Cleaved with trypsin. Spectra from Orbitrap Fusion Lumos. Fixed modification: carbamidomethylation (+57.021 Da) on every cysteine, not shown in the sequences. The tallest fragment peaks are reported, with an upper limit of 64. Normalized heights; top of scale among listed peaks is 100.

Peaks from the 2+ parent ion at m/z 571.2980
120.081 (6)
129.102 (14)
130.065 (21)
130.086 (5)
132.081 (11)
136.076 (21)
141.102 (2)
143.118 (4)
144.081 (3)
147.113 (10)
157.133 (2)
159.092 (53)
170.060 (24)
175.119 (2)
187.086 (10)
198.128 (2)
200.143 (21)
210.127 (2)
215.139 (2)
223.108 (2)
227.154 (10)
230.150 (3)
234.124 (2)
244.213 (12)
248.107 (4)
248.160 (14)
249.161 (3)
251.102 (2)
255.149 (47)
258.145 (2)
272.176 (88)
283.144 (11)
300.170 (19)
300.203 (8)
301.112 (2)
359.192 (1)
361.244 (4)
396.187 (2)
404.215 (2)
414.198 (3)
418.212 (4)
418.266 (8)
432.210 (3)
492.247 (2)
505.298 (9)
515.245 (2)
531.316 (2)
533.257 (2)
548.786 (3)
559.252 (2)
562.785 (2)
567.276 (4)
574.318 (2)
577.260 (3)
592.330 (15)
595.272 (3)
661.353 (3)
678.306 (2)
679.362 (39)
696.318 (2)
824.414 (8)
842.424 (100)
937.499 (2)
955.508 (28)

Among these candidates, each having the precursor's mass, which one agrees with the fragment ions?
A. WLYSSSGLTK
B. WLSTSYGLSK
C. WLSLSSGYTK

Answer A: WLYSSSGLTK. Count the b and y ions that match: 10 for A, 4 for B and 5 for C.

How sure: 0.99
Ions assigned: 147.113: y1 | 248.160: y2 | 361.244: y3 | 418.266: y4 | 505.298: y5 | 592.330: y6 | 679.362: y7 | 842.424: y8 | 955.508: y9 | 300.170: b2 | 129.102: y1-H2O | 130.086: y1-NH3 | 230.150: y2-H2O | 574.318: y6-H2O | 661.353: y7-H2O | 824.414: y8-H2O | 937.499: y9-H2O | 272.176: a2 | 562.785: parent-NH3^2 | 215.139: internal-LT | 223.108: internal-YS-CO | 251.102: internal-YS | 258.145: internal-SGL | 359.192: internal-SGLT | 136.076: imm. Y | 159.092: imm. W